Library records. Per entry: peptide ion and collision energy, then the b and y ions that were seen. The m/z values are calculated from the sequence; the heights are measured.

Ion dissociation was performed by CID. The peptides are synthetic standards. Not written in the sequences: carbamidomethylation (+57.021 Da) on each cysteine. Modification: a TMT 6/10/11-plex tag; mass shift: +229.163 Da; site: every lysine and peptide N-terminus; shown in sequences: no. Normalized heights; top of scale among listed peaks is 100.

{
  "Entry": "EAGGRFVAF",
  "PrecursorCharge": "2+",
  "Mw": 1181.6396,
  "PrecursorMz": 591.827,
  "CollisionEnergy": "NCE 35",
  "peaks": [[237.123,10,"y2"],[320.184,3,"y5^2"],[350.701,61,"b5^2"],[359.213,41,"b1"],[424.235,33,"b6^2"],[430.250,22,"b2"],[473.769,62,"b7^2"],[483.260,1,"y4"],[487.271,16,"b3"],[509.288,100,"b8^2"],[544.293,10,"b4"],[639.361,1,"y5"],[696.383,6,"y6"],[700.394,8,"b5"],[753.404,30,"y7"],[824.441,85,"y8"],[847.462,3,"b6"],[946.531,5,"b7"],[1017.568,4,"b8"]]
}

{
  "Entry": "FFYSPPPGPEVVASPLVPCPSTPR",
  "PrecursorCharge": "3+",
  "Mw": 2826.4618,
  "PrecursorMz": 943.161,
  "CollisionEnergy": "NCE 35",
  "peaks": [[272.172,1,"y2"],[373.219,2,"y3"],[377.239,1,"b1"],[407.697,1,"y7^2"],[513.774,1,"y9^2"],[524.307,1,"b2"],[557.304,6,"y5"],[562.300,8,"y10^2"],[605.816,3,"y11^2"],[687.370,5,"b3"],[717.335,1,"y6"],[774.402,47,"b4"],[814.388,100,"y7"],[913.456,10,"y8"],[1026.540,2,"y9"],[1027.541,3,"y20^2"],[1122.582,7,"b8"],[1123.593,40,"y10"],[1210.625,13,"y11"],[1219.635,14,"b9"],[1281.662,7,"y12"],[1348.677,1,"b10"],[1380.730,1,"y13"],[1447.746,2,"b11"],[1546.814,4,"b12"],[1617.851,4,"b13"],[1704.883,10,"b14"],[1705.894,7,"y16"]]
}

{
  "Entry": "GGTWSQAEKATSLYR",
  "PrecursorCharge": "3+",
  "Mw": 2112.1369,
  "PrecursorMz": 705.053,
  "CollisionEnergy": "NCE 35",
  "peaks": [[338.182,8,"y2"],[344.213,8,"b2"],[445.261,12,"b3"],[451.266,8,"y3"],[534.324,68,"y7^2"],[538.298,12,"y4"],[598.845,8,"y8^2"],[631.340,28,"b4"],[634.364,20,"y9^2"],[639.346,28,"y5"],[698.393,28,"y10^2"],[710.383,12,"y6"],[718.372,12,"b5"],[737.906,36,"b10^2"],[741.909,12,"y11^2"],[788.430,32,"b11^2"],[831.946,60,"b12^2"],[834.949,32,"y12^2"],[846.431,16,"b6"],[885.473,20,"y13^2"],[888.488,72,"b13^2"],[913.984,12,"y14^2"],[917.468,8,"b7"],[970.020,100,"b14^2"],[1046.510,32,"b8"],[1067.641,8,"y7"],[1196.684,4,"y8"],[1267.721,4,"y9"]]
}